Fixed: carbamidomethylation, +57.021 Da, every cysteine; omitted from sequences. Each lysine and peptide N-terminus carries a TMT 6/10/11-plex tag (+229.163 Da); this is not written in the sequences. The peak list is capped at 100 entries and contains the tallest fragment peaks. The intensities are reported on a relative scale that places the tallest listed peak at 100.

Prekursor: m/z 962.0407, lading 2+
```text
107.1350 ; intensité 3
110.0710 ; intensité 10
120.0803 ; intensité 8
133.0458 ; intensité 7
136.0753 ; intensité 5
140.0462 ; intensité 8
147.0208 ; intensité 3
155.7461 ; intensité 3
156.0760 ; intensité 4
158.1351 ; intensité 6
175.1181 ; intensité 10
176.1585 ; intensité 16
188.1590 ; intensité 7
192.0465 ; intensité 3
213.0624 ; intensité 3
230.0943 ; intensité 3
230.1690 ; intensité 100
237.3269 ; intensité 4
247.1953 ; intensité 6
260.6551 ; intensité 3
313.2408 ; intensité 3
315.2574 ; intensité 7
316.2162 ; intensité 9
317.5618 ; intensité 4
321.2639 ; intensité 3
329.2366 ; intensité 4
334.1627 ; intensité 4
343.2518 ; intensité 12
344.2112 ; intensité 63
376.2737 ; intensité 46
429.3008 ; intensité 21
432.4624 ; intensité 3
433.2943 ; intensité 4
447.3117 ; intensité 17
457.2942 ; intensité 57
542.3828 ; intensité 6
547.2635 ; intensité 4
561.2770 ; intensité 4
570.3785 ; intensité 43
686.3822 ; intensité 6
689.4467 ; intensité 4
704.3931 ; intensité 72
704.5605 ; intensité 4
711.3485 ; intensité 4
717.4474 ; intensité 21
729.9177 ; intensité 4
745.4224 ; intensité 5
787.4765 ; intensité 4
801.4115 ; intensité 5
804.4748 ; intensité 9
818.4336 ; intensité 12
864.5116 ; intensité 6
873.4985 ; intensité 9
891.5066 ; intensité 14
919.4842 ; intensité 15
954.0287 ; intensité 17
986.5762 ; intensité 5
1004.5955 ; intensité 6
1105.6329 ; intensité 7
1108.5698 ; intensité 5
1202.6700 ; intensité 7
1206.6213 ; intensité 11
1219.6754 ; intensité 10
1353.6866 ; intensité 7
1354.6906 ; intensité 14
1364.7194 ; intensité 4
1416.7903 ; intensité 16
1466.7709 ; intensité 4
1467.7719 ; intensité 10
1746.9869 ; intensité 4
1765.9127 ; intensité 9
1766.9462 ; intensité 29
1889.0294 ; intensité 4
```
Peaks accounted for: y(1) 376.2737; y(2) 447.3117; y(4) 704.3931; y(5) 818.4336; y(6) 919.4842; y(9) 1206.6213; y(10) 1353.6866; y(11) 1466.7709; b(1) 344.2112; b(2) 457.2942; b(3) 570.3785; b(4) 717.4474; b(5) 804.4748; b(6) 891.5066; b(7) 1004.5955; b(8) 1105.6329; b(9) 1219.6754; y(4)-H2O 686.3822; y(5)-NH3 801.4115; b(6)-H2O 873.4985; b(7)-H2O 986.5762; b(9)-NH3 1202.6700; a(1) 316.2162; a(2) 429.3008; a(3) 542.3828; a(4) 689.4467; imm. F 120.0803; intact tag 230.1690
Putative IDs:
1) NILFSSITNPCAK: secure
Formula: C80[13C]8H145N19[15N]2O24S
Monoisotopic mass: 1922.0701 Da
Mass error: -1.7 ppm
Explained intensity: 67%
Bonds covered: 11 of 12
Protein: Anaphylatoxin-like domain-containing protein (NEMVEDRAFT_v1g202815, A7RVN3)
Precursor neutral mass: 1922.067 Da
Order taken from the database: P10-C11

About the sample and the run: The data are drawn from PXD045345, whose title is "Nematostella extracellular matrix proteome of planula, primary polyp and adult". This sample is of Nematostella vectensis origin. Sample conditions: material: decellularized mesoglea (extracellular matrix). Proteolysis: trypsin. Which instrument? Q Exactive.